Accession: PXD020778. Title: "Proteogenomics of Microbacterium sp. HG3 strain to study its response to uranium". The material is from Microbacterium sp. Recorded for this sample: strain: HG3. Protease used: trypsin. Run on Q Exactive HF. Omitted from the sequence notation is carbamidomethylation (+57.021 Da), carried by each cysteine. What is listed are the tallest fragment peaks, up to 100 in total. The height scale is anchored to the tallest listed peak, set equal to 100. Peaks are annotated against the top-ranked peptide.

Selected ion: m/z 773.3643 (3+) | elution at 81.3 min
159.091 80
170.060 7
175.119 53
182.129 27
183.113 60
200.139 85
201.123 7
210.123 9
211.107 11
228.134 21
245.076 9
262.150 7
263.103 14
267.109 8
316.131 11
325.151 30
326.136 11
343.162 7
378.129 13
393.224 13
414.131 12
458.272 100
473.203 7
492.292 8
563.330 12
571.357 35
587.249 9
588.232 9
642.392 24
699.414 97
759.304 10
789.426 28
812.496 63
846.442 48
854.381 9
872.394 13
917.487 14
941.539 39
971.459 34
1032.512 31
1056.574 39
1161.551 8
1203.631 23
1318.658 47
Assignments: 159.091 (immonium W), 175.119 (y1), 267.109 (b2), 393.224 (y3), 492.292 (y4), 563.330 (y5), 759.304 (b8), 789.426 (y7), 846.442 (y8), 854.381 (b9-H2O), 872.394 (b9), 917.487 (y9), 971.459 (b10), 1032.512 (y10), 1161.551 (y11)
Candidate peptides:
- EHGFGSGSLVWEDAGPEAVAFR [near certain]
Elemental formula: C104H148N28O33; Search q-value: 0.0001; Precursor neutral mass: 2317.071 Da; Residues whose order the peaks leave open: E1-H2, G3-S8, P16-E17, A20-F21